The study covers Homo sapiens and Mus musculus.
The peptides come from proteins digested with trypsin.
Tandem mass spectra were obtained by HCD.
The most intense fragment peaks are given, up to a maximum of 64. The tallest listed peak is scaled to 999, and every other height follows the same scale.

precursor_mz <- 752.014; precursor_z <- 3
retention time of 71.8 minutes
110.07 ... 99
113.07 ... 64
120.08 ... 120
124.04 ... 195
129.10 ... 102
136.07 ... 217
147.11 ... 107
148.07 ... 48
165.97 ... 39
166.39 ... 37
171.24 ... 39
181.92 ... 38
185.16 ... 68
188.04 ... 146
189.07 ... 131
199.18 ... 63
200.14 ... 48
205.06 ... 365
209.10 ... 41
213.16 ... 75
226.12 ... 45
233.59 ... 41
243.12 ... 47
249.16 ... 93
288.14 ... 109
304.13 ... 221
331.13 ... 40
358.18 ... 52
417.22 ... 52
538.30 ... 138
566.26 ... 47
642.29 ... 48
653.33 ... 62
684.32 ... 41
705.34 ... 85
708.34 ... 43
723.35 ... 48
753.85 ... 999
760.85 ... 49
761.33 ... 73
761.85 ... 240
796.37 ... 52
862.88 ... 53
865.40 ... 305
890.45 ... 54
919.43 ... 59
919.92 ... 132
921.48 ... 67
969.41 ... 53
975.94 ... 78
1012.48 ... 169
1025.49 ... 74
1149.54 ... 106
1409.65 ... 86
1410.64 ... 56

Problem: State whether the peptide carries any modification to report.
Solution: Yes. The peptide carries the following: oxidation on M2.

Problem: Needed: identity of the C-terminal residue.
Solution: Arginine [R].

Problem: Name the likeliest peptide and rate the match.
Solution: GM(+15.99)VLLCDPPYHFPDDLSYR
Chance of being right: 0.99

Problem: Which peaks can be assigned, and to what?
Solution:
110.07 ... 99 [imm(H)]
113.07 ... 64 [unknown]
120.08 ... 120 [imm(F)]
124.04 ... 195 [unknown]
129.10 ... 102 [unknown]
136.07 ... 217 [imm(Y)]
147.11 ... 107 [unknown]
148.07 ... 48 [unknown]
165.97 ... 39 [unknown]
166.39 ... 37 [unknown]
171.24 ... 39 [unknown]
181.92 ... 38 [unknown]
185.16 ... 68 [int. VL-CO]
188.04 ... 146 [unknown]
189.07 ... 131 [unknown]
199.18 ... 63 [unknown]
200.14 ... 48 [unknown]
205.06 ... 365 [b2]
209.10 ... 41 [unknown]
213.16 ... 75 [int. VL]
226.12 ... 45 [unknown]
233.59 ... 41 [unknown]
243.12 ... 47 [unknown]
249.16 ... 93 [unknown]
288.14 ... 109 [unknown]
304.13 ... 221 [b3]
331.13 ... 40 [unknown]
358.18 ... 52 [unknown]
417.22 ... 52 [b4]
538.30 ... 138 [y4]
566.26 ... 47 [y9-H2O^2+]
642.29 ... 48 [unknown]
653.33 ... 62 [y5]
684.32 ... 41 [unknown]
705.34 ... 85 [y11^2+]
708.34 ... 43 [unknown]
723.35 ... 48 [unknown]
753.85 ... 999 [y12^2+]
760.85 ... 49 [unknown]
761.33 ... 73 [unknown]
761.85 ... 240 [unknown]
796.37 ... 52 [unknown]
862.88 ... 53 [y14^2+]
865.40 ... 305 [y7]
890.45 ... 54 [unknown]
919.43 ... 59 [y15^2+]
919.92 ... 132 [unknown]
921.48 ... 67 [unknown]
969.41 ... 53 [unknown]
975.94 ... 78 [y16^2+]
1012.48 ... 169 [y8]
1025.49 ... 74 [y17^2+]
1149.54 ... 106 [y9]
1409.65 ... 86 [y11]
1410.64 ... 56 [unknown]

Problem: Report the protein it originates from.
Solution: Contactin-1 (CNTN1, Q12860, Homo sapiens), residues 153 to 171; it is shared, with other genes numbering 1.

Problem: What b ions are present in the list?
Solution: b2, b3 and b4.